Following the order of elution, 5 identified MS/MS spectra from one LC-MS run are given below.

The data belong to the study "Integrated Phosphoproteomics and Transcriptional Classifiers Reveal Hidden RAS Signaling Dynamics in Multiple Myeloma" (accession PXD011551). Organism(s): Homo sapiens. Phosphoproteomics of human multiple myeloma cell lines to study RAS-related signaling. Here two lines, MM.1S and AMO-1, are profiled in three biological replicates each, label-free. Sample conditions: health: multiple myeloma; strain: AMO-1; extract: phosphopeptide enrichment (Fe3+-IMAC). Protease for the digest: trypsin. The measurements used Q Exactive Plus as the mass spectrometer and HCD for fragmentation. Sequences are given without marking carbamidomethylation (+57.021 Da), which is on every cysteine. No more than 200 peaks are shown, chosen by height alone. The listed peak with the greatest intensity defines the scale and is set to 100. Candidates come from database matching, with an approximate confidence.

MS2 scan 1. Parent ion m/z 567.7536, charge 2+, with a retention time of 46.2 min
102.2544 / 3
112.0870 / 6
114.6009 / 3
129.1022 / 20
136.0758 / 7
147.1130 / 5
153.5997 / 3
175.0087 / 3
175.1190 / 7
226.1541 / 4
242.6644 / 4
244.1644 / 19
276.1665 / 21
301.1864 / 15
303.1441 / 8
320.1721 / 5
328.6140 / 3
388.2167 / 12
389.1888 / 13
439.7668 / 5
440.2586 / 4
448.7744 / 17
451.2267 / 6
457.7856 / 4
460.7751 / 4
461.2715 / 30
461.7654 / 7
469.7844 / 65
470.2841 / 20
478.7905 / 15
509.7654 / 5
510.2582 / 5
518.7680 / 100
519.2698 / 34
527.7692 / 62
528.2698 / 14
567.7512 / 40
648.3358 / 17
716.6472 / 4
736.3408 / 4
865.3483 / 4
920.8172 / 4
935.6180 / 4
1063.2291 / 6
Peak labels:
147.1130	y1 +K
244.1644	y2 +P
301.1864	y3 +G
388.2167	y4 +S
648.3358	y6 +PY
320.1721	b2 +YR
129.1022	y1-H2O
226.1541	y2-H2O
303.1441	b2-NH3
389.1888	b3-H3PO4
736.3408	b6-H3PO4
518.7680	precursor-H3PO4(2+)
567.7512	precursor(2+)
112.0870	imm(R-NH3)
136.0758	imm(Y)
519.2698	precursor-H3PO4(2+) iso1
Putative IDs:
  YRS(ph)PYSGPK (99%)
Molecular formula: C48H72N13O17P
Backbone bonds with an ion: 6 of 8

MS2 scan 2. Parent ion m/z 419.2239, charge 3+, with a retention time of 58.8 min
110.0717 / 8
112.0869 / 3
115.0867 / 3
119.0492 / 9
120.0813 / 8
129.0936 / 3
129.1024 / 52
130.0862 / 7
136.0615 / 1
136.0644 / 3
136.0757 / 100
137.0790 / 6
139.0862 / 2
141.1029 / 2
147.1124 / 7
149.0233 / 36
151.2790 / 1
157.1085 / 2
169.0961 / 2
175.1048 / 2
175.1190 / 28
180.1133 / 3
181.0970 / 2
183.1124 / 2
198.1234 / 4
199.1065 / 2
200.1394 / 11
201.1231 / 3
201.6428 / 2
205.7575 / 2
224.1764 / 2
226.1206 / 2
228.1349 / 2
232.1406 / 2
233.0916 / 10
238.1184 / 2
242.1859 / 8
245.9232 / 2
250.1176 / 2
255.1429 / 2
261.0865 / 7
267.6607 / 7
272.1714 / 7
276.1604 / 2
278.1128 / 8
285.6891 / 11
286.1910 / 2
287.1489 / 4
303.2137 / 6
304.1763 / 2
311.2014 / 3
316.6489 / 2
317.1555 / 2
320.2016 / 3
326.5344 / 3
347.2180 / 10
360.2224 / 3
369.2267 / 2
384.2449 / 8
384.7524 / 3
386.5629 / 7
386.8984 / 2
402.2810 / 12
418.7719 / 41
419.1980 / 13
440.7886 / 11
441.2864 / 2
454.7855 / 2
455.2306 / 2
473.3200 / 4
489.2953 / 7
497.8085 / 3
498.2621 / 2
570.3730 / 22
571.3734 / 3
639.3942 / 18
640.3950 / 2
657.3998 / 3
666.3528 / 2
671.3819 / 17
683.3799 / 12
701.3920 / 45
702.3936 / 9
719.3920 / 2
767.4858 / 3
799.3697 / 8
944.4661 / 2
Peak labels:
175.1190	y1 +R
303.2137	y2 +K
402.2810	y3 +V
201.6428	y3(2+)
473.3200	y4 +A
570.3730	y5 +P
285.6891	y5(2+)
278.1128	b2 +YN
157.1085	y1-H2O
639.3942	y6-H3PO4
320.2016	y6-H3PO4(2+)
767.4858	y7-H3PO4
384.2449	y7-H3PO4(2+)
440.7886	y8-H3PO4(2+)
497.8085	y9-H3PO4(2+)
261.0865	b2-NH3
250.1176	a2
386.5629	precursor-H3PO4(3+)
141.1029	internal-PA-CO
169.0961	internal-PA
200.1394	internal-NL-CO
228.1349	internal-NL
242.1859	internal-LK
112.0869	imm(R-NH3)
136.0757	imm(Y)
137.0790	imm(Y) iso1
286.1910	y5(2+) iso1
386.8984	precursor-H3PO4(3+) iso1
441.2864	y8-H3PO4(2+) iso1
571.3734	y5 iso1
640.3950	y6-H3PO4 iso1
Putative IDs:
  YNLKS(ph)PAVKR (99%)
Molecular formula: C53H91N16O17P
Backbone bonds with an ion: 6 of 9

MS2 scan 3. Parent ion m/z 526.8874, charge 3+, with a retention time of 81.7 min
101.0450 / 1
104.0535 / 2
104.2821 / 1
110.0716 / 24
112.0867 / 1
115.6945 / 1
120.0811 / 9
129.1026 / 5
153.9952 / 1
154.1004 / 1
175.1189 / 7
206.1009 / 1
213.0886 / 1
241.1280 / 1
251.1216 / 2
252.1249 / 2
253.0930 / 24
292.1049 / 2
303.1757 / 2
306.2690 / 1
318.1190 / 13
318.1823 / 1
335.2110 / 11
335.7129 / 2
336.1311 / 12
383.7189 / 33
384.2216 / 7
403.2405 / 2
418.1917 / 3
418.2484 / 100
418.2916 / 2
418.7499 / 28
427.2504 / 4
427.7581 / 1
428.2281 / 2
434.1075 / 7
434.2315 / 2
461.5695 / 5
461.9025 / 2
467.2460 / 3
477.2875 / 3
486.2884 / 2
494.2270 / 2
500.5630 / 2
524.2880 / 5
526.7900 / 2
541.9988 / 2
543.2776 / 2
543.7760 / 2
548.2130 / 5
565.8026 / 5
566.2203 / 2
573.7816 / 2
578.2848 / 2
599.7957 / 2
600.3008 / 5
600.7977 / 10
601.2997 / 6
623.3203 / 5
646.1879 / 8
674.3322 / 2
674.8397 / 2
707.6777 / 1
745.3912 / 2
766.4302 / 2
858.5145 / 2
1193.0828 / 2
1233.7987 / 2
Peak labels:
175.1189	y1 +R
303.1757	y3 +GA
335.2110	y6(2+) +PLR
253.0930	b2 +HD
434.1075	b3 +T(ph)
646.1879	b5 +PD
418.2484	y8-H3PO4(2+)
524.2880	y10-H3PO4(2+)
336.1311	b3-H3PO4
548.2130	b5-H3PO4
494.2270	precursor-H3PO4(3+)
213.0886	internal-PD
110.0716	imm(H)
112.0867	imm(R-NH3)
335.7129	y6(2+) iso1
418.7499	y8-H3PO4(2+) iso1
Putative IDs:
  HDT(ph)PDPS(ph)PLRGAR (99%)
Molecular formula: C59H97N21O26P2
Backbone bonds with an ion: 6 of 12

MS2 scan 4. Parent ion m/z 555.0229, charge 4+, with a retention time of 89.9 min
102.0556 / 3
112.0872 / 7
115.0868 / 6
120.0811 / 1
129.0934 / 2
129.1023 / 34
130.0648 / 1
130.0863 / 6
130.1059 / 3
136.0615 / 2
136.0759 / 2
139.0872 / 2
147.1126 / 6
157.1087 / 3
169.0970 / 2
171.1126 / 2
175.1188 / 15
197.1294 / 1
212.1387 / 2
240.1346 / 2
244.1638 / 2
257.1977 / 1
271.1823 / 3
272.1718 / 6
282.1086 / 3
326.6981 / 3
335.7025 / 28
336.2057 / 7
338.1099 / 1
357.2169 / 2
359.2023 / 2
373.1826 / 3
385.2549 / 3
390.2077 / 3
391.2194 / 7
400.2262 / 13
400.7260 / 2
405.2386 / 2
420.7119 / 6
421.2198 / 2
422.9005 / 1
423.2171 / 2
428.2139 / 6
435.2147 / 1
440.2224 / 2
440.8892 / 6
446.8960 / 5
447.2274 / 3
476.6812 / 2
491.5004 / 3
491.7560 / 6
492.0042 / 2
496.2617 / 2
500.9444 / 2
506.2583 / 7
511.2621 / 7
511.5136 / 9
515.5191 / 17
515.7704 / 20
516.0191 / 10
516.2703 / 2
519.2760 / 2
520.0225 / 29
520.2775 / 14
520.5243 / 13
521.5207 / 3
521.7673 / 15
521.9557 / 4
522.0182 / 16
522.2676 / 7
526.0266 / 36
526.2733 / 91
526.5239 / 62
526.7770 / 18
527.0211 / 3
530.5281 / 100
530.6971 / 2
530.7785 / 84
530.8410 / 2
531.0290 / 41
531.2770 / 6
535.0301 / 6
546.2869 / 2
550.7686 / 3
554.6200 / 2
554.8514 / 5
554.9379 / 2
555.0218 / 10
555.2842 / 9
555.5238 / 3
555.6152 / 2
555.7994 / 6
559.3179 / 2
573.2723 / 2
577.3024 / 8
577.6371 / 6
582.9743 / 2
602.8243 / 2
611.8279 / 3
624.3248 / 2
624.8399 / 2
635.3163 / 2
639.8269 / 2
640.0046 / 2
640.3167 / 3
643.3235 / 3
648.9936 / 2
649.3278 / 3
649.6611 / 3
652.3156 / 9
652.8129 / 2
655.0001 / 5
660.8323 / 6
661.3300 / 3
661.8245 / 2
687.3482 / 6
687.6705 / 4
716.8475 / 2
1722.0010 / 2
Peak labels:
175.1188	y1 +R
385.2549	y3 +PL
271.1823	y4(2+) +R
335.7025	y5(2+) +E
400.2262	y6(2+) +E
506.2583	y8(2+) +PD
687.6705	y16(3+)
373.1826	b3 +RSE
652.3156	b10(2+)
435.2147	b10(3+)
157.1087	y1-H2O
326.6981	y5-H2O(2+)
391.2194	y6-H2O(2+)
624.3248	y10-NH3(2+)
428.2139	b7-H3PO4(2+)
660.8323	b11-H3PO4(2+)
530.5281	precursor-H3PO4(4+)
550.7686	precursor-NH3(4+)
555.0218	precursor(4+)
102.0556	imm(E)
112.0872	imm(R-NH3)
336.2057	y5(2+) iso1
400.7260	y6(2+) iso1
530.7785	precursor-H3PO4(4+) iso1
531.0290	precursor-H3PO4(4+) iso2
531.2770	precursor-H3PO4(4+) iso3
652.8129	b10(2+) iso1
661.3300	b11-H3PO4(2+) iso1
Putative IDs:
  RSES(ph)WARPRPDEERPLR (90%)
  RS(ph)ESWARPRPDEERPLR (10%)
Same sequence; the site is what is uncertain.
Molecular formula: C90H146N33O31P
Backbone bonds with an ion: 9 of 16

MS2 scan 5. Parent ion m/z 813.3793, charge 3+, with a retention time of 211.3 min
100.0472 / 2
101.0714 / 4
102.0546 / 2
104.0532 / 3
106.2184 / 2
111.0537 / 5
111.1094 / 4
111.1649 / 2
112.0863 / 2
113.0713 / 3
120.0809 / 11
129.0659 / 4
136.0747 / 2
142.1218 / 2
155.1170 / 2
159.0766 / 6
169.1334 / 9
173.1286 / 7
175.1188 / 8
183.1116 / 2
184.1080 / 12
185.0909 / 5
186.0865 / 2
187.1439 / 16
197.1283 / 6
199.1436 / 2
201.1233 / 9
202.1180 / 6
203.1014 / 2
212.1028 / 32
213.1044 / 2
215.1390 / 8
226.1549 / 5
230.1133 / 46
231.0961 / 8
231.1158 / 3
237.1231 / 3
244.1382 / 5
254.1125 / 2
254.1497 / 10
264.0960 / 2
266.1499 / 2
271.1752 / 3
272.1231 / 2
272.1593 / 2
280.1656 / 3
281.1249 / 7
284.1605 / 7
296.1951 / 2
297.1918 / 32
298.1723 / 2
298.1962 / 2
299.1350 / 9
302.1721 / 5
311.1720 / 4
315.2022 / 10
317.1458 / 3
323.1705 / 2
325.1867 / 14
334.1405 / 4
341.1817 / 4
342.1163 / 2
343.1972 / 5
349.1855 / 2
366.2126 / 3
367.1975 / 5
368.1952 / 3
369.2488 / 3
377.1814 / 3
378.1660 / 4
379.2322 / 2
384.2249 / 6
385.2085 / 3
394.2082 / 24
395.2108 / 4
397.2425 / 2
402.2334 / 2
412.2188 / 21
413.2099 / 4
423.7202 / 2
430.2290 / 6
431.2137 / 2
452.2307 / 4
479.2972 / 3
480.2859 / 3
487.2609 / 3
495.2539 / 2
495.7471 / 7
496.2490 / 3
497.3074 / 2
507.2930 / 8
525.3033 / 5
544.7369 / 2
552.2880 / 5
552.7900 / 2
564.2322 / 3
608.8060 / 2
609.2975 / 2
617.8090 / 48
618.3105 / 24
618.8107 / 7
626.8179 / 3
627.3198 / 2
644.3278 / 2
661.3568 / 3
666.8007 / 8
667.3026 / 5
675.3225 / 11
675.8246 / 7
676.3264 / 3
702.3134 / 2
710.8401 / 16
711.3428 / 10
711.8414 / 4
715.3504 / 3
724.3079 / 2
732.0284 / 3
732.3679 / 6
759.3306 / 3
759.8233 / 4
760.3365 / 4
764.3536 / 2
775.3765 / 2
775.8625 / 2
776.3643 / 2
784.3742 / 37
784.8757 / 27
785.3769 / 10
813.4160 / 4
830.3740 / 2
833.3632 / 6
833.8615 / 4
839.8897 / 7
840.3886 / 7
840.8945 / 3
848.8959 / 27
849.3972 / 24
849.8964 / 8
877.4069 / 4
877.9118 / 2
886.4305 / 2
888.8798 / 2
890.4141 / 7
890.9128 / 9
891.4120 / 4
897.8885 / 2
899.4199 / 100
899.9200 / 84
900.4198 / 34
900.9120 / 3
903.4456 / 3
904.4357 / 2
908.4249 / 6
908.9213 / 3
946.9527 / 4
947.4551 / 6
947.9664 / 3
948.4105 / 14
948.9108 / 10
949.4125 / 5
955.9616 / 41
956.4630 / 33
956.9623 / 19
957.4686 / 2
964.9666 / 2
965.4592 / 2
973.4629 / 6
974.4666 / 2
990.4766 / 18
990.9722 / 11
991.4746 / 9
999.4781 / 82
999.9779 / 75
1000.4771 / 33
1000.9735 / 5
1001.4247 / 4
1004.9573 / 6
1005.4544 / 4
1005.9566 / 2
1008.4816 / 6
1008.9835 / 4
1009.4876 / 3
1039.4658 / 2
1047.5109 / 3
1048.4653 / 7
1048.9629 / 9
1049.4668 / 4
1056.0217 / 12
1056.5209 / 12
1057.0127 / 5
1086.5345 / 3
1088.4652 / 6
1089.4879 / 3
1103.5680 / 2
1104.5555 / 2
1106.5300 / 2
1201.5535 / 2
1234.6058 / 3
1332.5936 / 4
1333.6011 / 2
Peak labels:
175.1188	y1 +R
342.1163	y2 +S(ph)
702.3134	y5 +GFR
759.3306	y6 +G
830.3740	y7 +A
1001.4247	y9 +GN
1088.4652	y10 +S
544.7369	y10(2+)
1201.5535	y11 +L
1332.5936	y12 +M
666.8007	y12(2+)
724.3079	y13(2+) +D
759.8233	y14(2+) +A
833.3632	y15(2+) +F
897.8885	y16(2+) +E
948.4105	y17(2+) +T
1004.9573	y18(2+) +I
1048.4653	y19(2+) +S
129.0659	b2 +AG
230.1133	b3 +T
343.1972	b4 +L
430.2290	b5 +S
1106.5300	b11
244.1382	y2-H3PO4
661.3568	y6-H3PO4
423.7202	y8-H3PO4(2+)
903.4456	y9-H3PO4
452.2307	y9-H3PO4(2+)
990.4766	y10-H3PO4
495.7471	y10-H3PO4(2+)
1103.5680	y11-H3PO4
552.2880	y11-H3PO4(2+)
1234.6058	y12-H3PO4
617.8090	y12-H3PO4(2+)
675.3225	y13-H3PO4(2+)
710.8401	y14-H3PO4(2+)
784.3742	y15-H3PO4(2+)
848.8959	y16-H3PO4(2+)
888.8798	y16-H2O(2+)
899.4199	y17-H3PO4(2+)
955.9616	y18-H3PO4(2+)
999.4781	y19-H3PO4(2+)
1039.4658	y19-H2O(2+)
1056.0217	y20-H3PO4(2+)
111.0537	b2-H2O
212.1028	b3-H2O
325.1867	b4-H2O
412.2188	b5-H2O
525.3033	b6-H2O
101.0714	a2
202.1180	a3
315.2022	a4
402.2334	a5
159.0766	internal-GT
173.1286	internal-LS-CO
183.1116	internal-LS-H2O
186.0865	internal-NA
187.1439	internal-TL-CO
197.1283	internal-TL-H2O
201.1233	internal-LS
203.1014	internal-TE-CO
215.1390	internal-TL
231.0961	internal-TE
254.1497	internal-GTL-H2O
272.1593	internal-GTL
284.1605	internal-TLS-H2O
302.1721	internal-TLS
334.1405	internal-FAD
378.1660	internal-TEF
431.2137	internal-SITE
102.0546	imm(E)
104.0532	imm(M)
112.0863	imm(R-NH3)
120.0809	imm(F)
213.1044	b3-H2O iso1
231.1158	b3 iso1
496.2490	y10-H3PO4(2+) iso1
552.7900	y11-H3PO4(2+) iso1
618.3105	y12-H3PO4(2+) iso1
618.8107	y12-H3PO4(2+) iso2
667.3026	y12(2+) iso1
675.8246	y13-H3PO4(2+) iso1
676.3264	y13-H3PO4(2+) iso2
711.3428	y14-H3PO4(2+) iso1
711.8414	y14-H3PO4(2+) iso2
784.8757	y15-H3PO4(2+) iso1
785.3769	y15-H3PO4(2+) iso2
833.8615	y15(2+) iso1
849.3972	y16-H3PO4(2+) iso1
849.8964	y16-H3PO4(2+) iso2
899.9200	y17-H3PO4(2+) iso1
900.4198	y17-H3PO4(2+) iso2
948.9108	y17(2+) iso1
949.4125	y17(2+) iso2
956.4630	y18-H3PO4(2+) iso1
956.9623	y18-H3PO4(2+) iso2
957.4686	y18-H3PO4(2+) iso3
991.4746	y10-H3PO4 iso1
999.9779	y19-H3PO4(2+) iso1
1000.4771	y19-H3PO4(2+) iso2
1000.9735	y19-H3PO4(2+) iso3
1005.4544	y18(2+) iso1
1005.9566	y18(2+) iso2
1048.9629	y19(2+) iso1
1049.4668	y19(2+) iso2
1056.5209	y20-H3PO4(2+) iso1
1333.6011	y12 iso1
Putative IDs:
  AGTLSITEFADMLSGNAGGFRS(ph)R (99%)
Molecular formula: C100H161N30O37PS
Backbone bonds with an ion: 18 of 22